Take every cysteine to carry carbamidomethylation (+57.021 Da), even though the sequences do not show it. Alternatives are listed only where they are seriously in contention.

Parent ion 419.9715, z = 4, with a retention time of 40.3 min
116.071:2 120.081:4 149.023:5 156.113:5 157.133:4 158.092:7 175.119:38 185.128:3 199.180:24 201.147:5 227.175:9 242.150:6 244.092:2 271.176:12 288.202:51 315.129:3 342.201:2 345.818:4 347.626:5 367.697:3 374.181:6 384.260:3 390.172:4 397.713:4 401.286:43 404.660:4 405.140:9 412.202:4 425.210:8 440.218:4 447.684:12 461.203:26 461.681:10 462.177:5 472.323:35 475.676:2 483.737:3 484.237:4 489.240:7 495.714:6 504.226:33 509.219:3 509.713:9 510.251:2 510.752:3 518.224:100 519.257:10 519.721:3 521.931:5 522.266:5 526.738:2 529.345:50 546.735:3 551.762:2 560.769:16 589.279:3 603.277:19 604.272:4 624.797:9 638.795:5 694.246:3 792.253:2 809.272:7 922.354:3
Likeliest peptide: LLDQAVAGDNIGALLR, carrying a calcium ion in place of two protons (+37.947 Da) at an undetermined site (0.90)
Taxon: Acetivibrio thermocellus | Neutral mass: 1675.857 Da
Peaks accounted for:
157.13 → int AL-CO
158.09 → y1-NH3
175.12 → y1
185.13 → int AL
199.18 → a2
201.15 → y3++
227.18 → b2
242.15 → int AVA
244.09 → int DQ
271.18 → y2-NH3
288.20 → y2
315.13 → int DQA
342.20 → b3
384.26 → y3-NH3
401.29 → y3
472.32 → y4
483.74 → y9++
510.25 → y10-H2O++
519.26 → y10++
529.35 → y5

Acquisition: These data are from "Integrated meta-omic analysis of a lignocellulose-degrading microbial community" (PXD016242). Recorded for this sample: organism: SEM1b microbial consortium (Ruminiclostridium thermocellum, Coprothermobacter proteolyticus, Methanothermobacter thermautotrophicus and others); material: cells from culture; medium: spruce cellulose medium; time: 13 h. enzyme=trypsin. MS2 spectra: HCD, acquired on Q Exactive.